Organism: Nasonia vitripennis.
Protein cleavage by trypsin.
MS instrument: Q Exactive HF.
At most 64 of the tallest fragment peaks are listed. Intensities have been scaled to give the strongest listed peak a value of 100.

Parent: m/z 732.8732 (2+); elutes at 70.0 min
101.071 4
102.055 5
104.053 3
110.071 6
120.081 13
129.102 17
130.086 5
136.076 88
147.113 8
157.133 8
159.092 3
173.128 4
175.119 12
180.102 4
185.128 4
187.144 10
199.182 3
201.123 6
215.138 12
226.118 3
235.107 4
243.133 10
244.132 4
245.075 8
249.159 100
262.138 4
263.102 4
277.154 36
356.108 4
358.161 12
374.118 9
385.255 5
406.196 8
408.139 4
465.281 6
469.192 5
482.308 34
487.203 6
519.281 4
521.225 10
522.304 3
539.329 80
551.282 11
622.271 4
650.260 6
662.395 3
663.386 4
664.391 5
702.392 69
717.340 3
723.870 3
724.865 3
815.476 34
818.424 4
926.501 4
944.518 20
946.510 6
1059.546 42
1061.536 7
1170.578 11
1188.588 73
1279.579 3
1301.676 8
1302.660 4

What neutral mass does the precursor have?
(m/z − 1.00728) × 2 = 1463.732 Da.

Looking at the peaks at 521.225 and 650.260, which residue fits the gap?
The step is 129.035; glutamate (E) has residue mass 129.043 and matches it.

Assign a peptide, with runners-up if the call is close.
YLEDELYGPPLR (prob. 99%)

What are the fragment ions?
ion	m/z
Imm-E	102.055
Imm-Y	136.076
y1	175.119
internal LE-CO	215.138
internal LE	243.133
internal ED	245.075
a2	249.159
b2	277.154
internal EDE-H2O	356.108
internal LED	358.161
internal EDE	374.118
y3	385.255
b3	406.196
y4-NH3	465.281
y4	482.308
internal LEDE	487.203
b4	521.225
y5-NH3	522.304
y5	539.329
a5	622.271
b5	650.260
y6	702.392
precursor-H2O²⁺	723.870
y7	815.476
y8-H2O	926.501
y8	944.518
y9	1059.546
y10-H2O	1170.578
y10	1188.588
y11	1301.676

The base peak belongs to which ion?
m/z 249.159 is assigned as a2, that is, the first 2 residues (YL), charge 1+, minus CO.

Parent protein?
Trichohyalin (100123358, A0A7M7IVG6), residues 194 to 205.

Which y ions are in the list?
y1, y3, y4, y5, y6, y7, y8, y9, y10 and y11.